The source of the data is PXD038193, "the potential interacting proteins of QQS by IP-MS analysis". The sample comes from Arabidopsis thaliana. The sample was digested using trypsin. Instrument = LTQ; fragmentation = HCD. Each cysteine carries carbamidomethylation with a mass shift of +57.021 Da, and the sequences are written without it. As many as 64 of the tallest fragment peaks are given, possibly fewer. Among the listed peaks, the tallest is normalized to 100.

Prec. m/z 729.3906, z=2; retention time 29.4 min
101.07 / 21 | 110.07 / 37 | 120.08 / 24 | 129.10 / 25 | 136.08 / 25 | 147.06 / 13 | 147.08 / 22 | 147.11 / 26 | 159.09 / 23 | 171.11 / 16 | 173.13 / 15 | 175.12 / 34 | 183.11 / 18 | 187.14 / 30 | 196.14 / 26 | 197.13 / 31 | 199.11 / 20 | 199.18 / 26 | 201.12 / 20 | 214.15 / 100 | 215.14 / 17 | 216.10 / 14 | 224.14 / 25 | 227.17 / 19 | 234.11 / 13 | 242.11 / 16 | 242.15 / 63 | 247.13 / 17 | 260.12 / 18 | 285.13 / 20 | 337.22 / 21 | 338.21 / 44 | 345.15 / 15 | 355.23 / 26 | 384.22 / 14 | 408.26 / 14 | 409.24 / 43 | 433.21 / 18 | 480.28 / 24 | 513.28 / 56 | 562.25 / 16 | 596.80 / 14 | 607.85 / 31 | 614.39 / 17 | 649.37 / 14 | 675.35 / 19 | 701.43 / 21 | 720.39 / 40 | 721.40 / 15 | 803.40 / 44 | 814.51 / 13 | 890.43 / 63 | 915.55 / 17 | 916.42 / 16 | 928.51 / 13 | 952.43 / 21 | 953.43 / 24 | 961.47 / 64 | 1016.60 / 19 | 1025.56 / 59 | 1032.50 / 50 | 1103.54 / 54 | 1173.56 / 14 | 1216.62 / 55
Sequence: QILAAASGALESNGR
Conf.: near certain
Modifications: none | Matched intensity: 54% | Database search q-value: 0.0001 | Protein match: DENN domain and WD repeat-containing protein SCD1 (SCD1, Q8RXA7) | Protein's organism: Arabidopsis thaliana | Observed mass: 1456.767 Da | Stretches of unproven order: Q1-I2, G8-A9, S12-G14
Annotated peaks: 101.07 (a1), 175.12 (y1), 199.18 (internal-IL-CO), 214.15 (a2), 216.10 (internal-ASG), 224.14 (b2-H2O), 227.17 (internal-IL), 242.15 (b2), 337.22 (b3-H2O), 338.21 (b3-NH3), 355.23 (b3), 408.26 (b4-H2O), 409.24 (b4-NH3), 433.21 (y4), 480.28 (b5-NH3), 562.25 (y5), 675.35 (y6), 720.39 (p-H2O^2), 803.40 (y8), 890.43 (y9), 961.47 (y10), 1025.56 (b11), 1032.50 (y11), 1103.54 (y12), 1216.62 (y13)